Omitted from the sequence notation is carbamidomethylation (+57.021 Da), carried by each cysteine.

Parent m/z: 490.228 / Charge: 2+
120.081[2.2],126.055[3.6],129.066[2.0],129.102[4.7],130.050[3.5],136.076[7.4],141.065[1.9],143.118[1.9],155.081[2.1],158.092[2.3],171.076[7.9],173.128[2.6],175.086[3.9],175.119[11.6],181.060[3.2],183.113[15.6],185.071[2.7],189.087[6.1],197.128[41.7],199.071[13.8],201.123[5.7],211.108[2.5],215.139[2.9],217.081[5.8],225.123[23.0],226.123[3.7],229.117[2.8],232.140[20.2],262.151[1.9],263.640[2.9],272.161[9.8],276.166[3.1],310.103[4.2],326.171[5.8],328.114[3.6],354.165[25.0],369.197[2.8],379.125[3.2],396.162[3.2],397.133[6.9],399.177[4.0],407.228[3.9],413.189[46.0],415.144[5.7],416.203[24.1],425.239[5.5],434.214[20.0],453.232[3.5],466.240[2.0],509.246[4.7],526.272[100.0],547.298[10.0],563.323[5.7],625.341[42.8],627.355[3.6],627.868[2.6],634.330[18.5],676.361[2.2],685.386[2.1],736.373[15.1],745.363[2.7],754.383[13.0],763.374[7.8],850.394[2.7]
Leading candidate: ESESLW(ox)GR, 0.90
PTMs: oxidation on W6; Formula: C41H62N12O16; Calculated mass: 978.4407 Da; Share of listed intensity explained: 24%; Backbone bonds with an ion: 6 of 7; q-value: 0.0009; Protein's organism: Arabidopsis thaliana
Ion assignments:
  416.203 y3-H2O+
  232.140 y2+
  434.214 y3+
  634.330 y5+
  199.071 b2-H2O+
  175.119 y1+
  547.298 y4+
  763.374 y6+
  189.087 a2+
  217.081 b2+
  415.144 b4-H2O+
  328.114 b3-H2O+
  745.363 y6-H2O+
  158.092 y1-NH3+

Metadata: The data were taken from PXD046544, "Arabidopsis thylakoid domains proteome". The biological source of the sample is Arabidopsis thaliana. Thylakoids from rosettes solubilised with digitonin, fractions pelleted by differential centrifugation; short SDS-PAGE, in-gel trypsin digestion; C18 nanoLC 60 min gradient, Q Exactive HF data-dependent MS/MS, iRT peptides spiked. The sample: strain: Col-0; genotype: wild type; material: thylakoid grana fraction. Proteolysis was carried out with trypsin. Fragmentation mode: HCD.